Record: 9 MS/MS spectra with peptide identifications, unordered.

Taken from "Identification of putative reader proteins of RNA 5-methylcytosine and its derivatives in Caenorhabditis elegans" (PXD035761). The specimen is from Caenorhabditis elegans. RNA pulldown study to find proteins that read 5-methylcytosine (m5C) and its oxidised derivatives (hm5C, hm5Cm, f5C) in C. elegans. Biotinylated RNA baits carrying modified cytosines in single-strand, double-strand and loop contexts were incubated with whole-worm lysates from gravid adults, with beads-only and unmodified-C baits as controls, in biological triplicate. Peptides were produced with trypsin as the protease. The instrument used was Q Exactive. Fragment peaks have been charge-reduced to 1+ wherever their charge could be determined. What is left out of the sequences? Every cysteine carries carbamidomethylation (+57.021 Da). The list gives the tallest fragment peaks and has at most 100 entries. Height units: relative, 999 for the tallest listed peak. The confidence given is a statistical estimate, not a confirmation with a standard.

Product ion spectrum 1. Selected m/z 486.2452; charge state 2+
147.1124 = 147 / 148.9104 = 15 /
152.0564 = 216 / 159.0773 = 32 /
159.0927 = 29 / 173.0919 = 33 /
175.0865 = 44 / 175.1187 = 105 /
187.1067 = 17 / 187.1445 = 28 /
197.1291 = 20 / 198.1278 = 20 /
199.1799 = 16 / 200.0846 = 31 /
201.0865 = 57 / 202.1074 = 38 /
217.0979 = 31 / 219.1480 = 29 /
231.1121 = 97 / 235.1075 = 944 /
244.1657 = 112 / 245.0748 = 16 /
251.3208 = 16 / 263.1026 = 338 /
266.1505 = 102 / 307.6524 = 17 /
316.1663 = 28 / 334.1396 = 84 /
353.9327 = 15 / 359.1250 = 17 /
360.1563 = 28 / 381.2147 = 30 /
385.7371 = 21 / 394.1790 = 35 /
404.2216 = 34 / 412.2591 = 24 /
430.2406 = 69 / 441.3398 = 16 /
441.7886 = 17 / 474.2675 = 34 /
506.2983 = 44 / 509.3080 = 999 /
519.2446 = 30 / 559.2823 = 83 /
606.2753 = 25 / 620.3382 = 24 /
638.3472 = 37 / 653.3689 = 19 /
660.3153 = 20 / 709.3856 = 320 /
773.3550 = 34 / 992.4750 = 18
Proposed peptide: DFAEPPAPK [firm]
Fragment ions: y5 509.31, a2 235.11, b2 263.10, y7 709.39, y1 147.11, y2 244.17, internal-PPA 266.15, b3 334.14, internal-AE 201.09, y6 638.35, internal-AE-CO 173.09, y4 412.26, y6-H2O 620.34

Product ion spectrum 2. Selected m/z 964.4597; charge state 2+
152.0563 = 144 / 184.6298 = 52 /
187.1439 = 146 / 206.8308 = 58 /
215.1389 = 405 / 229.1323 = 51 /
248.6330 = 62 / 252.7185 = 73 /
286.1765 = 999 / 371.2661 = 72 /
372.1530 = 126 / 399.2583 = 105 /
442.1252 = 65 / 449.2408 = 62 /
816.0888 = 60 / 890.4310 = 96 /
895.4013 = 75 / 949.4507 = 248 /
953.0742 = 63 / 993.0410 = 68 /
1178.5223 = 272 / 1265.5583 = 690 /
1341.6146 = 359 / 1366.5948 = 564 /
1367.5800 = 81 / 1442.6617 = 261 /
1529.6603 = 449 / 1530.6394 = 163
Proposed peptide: TLAIYTSGGDSQGMNSAVR [good]
Fragment ions: b3 286.18, y13 1265.56, y14 1366.59, y15 1529.66, b2 215.14, y12 1178.52, y9 949.45, a2 187.14, b4 399.26, a4 371.27, internal-AIYT 449.24

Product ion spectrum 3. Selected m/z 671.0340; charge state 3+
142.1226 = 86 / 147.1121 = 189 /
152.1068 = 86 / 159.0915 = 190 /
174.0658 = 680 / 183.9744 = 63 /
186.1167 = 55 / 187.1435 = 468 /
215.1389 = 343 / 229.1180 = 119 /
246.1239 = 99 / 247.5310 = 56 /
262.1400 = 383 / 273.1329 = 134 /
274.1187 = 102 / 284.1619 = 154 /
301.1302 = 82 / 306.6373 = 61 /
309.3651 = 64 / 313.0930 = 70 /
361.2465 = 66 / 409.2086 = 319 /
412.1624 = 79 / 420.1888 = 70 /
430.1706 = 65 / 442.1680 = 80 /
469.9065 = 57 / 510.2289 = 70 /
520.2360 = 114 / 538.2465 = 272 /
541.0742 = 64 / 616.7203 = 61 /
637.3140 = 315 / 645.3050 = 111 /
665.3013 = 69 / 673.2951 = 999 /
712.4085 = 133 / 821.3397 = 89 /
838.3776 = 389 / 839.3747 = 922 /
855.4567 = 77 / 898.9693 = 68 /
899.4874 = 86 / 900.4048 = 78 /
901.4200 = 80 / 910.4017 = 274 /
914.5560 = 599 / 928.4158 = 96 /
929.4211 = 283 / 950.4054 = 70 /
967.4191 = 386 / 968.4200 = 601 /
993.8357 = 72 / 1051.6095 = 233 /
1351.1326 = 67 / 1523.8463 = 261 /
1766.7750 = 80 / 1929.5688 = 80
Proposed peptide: LTSWTNSGLHPTILETLK [good]
Fragment ions: y8 914.56, a2 187.14, b2 215.14, y14 1523.85, y9 1051.61, imm. W 159.09, y1 147.11, b3-H2O 284.16, y15 2+ 855.46, y16 2+ 898.97, y3 361.25

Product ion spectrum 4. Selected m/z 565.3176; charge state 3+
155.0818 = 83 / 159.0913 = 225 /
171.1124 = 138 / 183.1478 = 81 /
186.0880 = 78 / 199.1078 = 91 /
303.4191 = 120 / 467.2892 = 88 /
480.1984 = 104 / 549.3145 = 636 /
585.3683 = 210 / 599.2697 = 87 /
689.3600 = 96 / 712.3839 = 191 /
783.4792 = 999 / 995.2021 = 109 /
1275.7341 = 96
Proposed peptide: HQAVLYQAPTPTVIR [good]
Fragment ions: y7 783.48, b5 549.31, y5 585.37, b6 712.38, internal-AV 171.11, internal-PT 199.11

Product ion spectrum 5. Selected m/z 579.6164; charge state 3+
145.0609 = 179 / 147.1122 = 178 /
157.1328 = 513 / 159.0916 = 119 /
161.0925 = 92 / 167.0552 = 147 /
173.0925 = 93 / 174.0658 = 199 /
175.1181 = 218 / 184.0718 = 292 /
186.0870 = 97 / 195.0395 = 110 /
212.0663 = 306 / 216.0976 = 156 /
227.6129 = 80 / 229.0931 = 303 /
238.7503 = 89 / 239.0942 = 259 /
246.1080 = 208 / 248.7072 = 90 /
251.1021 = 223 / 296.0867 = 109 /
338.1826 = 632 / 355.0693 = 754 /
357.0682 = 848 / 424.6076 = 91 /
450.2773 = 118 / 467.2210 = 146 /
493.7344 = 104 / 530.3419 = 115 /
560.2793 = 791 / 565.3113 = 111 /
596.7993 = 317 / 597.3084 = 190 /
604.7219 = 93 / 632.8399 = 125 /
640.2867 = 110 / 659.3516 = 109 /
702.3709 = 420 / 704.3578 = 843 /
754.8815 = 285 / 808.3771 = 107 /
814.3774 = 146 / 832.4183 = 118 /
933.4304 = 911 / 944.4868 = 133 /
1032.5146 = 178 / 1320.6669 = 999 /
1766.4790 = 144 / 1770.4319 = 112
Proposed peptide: NNTSGAFTLEHDRFK [firm]
Fragment ions: y11 1320.67, y12 2+ 704.36, y5 702.37, y9 2+ 596.80, b2-NH3 212.07, b2 229.09, y13 2+ 754.88, internal-TSG 246.11, y1 147.11, internal-SGA 216.10, y6-NH3 814.38, y7 944.49, y3 450.28, y4 565.31

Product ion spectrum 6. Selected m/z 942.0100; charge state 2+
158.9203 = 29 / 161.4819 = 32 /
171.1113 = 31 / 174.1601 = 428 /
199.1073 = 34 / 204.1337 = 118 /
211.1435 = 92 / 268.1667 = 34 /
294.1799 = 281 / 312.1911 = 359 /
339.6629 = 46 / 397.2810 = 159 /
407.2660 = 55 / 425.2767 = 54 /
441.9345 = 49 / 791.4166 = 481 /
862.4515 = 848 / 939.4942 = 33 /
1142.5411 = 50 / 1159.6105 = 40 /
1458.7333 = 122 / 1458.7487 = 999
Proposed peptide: LPTIPSDSSDQLQIAIGK [good]
Fragment ions: y14 1458.75, b3 312.19, b3-H2O 294.18, a4 397.28, y2 204.13, b2 211.14, b4-H2O 407.27, b4 425.28, y11 1159.61, internal-PT 199.11, internal-IG 171.11

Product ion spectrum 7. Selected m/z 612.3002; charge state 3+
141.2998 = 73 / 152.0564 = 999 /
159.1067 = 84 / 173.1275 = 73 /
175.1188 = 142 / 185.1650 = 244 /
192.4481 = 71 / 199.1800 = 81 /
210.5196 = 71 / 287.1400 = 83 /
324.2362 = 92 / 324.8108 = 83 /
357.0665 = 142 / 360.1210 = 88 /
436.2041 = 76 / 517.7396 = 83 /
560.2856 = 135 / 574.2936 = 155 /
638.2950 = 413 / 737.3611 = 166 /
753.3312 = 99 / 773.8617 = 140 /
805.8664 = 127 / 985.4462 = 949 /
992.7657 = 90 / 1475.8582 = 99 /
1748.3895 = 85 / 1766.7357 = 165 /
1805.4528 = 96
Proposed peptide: HDRYEAVNLVTGSM[+15.9949]AR [good]
Fragment ions: b8 985.45, y6 638.30, y7 737.36, y6-CH4SO 574.29, y1 175.12, b7 2+ 436.20

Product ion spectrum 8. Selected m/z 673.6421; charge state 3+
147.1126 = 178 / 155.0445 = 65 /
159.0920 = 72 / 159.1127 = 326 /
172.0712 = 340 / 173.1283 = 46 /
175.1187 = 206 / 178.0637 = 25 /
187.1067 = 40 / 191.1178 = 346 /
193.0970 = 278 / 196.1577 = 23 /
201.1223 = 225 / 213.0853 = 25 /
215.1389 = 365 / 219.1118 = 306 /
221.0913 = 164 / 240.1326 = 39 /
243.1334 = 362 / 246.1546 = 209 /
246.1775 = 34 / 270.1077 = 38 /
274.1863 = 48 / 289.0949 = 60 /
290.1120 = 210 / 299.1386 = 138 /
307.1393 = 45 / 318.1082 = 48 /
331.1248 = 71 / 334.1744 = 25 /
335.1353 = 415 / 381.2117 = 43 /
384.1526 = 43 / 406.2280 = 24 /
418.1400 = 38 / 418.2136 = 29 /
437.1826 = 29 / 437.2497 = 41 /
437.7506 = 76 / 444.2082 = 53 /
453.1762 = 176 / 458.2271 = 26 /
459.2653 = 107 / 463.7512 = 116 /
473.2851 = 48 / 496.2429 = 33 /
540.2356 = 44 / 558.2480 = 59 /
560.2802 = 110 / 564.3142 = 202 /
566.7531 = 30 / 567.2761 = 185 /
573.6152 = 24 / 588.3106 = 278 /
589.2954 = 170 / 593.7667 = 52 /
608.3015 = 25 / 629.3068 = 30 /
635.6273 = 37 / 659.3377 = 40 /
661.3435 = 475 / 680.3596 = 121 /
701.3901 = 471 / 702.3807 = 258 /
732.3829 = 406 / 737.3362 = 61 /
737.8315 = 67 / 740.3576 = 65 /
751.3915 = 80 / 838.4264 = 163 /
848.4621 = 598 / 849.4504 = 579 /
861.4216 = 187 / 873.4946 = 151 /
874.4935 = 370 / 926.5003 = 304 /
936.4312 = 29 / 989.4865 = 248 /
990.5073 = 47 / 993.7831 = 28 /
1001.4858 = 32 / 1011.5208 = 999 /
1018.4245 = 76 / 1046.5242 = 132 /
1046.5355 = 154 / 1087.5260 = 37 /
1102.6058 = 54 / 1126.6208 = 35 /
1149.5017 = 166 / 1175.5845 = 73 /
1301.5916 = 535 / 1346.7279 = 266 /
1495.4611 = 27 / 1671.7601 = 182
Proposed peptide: FAEPTHDGYYSAIADSFK [good]
Fragment ions: a2 191.12, b2 219.11, y5 567.28, y15 1671.76, y1 147.11, y8 838.43, y6 680.36, y7 751.39, b9 1018.42, y13 2+ isotope 737.83, y13 2+ 737.34, y3 381.21, y4 496.24, y9 1001.49, y17 2+ 936.43

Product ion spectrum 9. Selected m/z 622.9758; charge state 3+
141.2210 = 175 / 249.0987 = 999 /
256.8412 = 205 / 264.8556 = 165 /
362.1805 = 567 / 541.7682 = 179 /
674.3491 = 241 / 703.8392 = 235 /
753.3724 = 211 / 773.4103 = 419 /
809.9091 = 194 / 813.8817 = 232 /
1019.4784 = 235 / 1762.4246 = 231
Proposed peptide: [-17.0265]-QHLVSFDHFVQEEIR [good]
Fragment ions: b2 249.10, b3 362.18, y6 773.41, y5 674.35, y11 2+ 703.84, y12 2+ 753.37, y13 2+ 809.91